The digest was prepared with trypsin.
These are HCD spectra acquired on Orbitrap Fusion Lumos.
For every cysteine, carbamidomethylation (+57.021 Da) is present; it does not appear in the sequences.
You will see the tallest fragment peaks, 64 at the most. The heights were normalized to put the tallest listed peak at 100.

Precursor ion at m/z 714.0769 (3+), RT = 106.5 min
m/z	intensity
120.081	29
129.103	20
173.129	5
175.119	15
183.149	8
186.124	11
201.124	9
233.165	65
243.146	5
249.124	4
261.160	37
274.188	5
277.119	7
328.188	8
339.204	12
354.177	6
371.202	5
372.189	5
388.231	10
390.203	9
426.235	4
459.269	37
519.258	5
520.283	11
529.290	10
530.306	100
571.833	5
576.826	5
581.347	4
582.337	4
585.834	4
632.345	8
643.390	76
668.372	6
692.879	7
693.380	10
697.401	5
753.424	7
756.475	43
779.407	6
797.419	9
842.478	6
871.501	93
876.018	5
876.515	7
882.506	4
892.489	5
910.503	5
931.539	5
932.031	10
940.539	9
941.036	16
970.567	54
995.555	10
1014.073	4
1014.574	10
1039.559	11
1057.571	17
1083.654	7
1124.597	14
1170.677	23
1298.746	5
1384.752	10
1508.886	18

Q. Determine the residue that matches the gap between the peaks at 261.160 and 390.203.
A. Subtraction gives 129.043, which matches the residue mass of glutamate (E) (129.043).

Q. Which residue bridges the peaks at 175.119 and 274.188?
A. It works out to 99.069, which fits valine (V) (residue mass 99.068).

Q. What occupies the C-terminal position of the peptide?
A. Arginine, symbol R.

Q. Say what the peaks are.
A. 175.119: y1 +R, 274.188: y2 +V, 388.231: y3 +N, 459.269: y4 +A, 530.306: y5 +A, 643.390: y6 +I, 756.475: y7 +L, 871.501: y8 +D, 970.567: y9 +V, 1083.654: y10 +L, 1170.677: y11 +S, 1298.746: y12 +Q, 1508.886: y14 +PI, 876.018: y17^2 +GGK, 940.539: y18^2 +E, 1014.073: y19^2 +F, 261.160: b2 +IF, 390.203: b3 +E, 632.345: b6 +GGK, 842.478: b8 +PI, 1057.571: b10 +QS, 529.290: b10^2, 585.834: b11^2 +L, 1384.752: b13 +VD, 692.879: b13^2, 371.202: y3-NH3, 931.539: y18-H2O^2, 932.031: y18-NH3^2, 372.189: b3-H2O, 1039.559: b10-H2O, 520.283: b10-H2O^2, 576.826: b11-H2O^2, 233.165: a2, 173.129: internal SL-CO, 186.124: internal GK, 201.124: internal SL, 243.146: internal GGK, 249.124: internal FE-CO, 277.119: internal FE, 328.188: internal LVD, 339.204: internal PIQ, 426.235: internal PIQS, 120.081: immonium F, 693.380: b13^2 iso1, 876.515: y17^2 iso1, 941.036: y18^2 iso1

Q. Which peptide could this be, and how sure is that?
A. IFEGGKPIQSLVDLIAANVR - very strong, 99%

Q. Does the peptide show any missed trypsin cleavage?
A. No site was missed.

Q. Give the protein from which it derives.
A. 5-oxoprolinase (ATP-hydrolyzing) (Moth_1966, Q2RH25), residues 167 to 186 (shared; other genes: 1).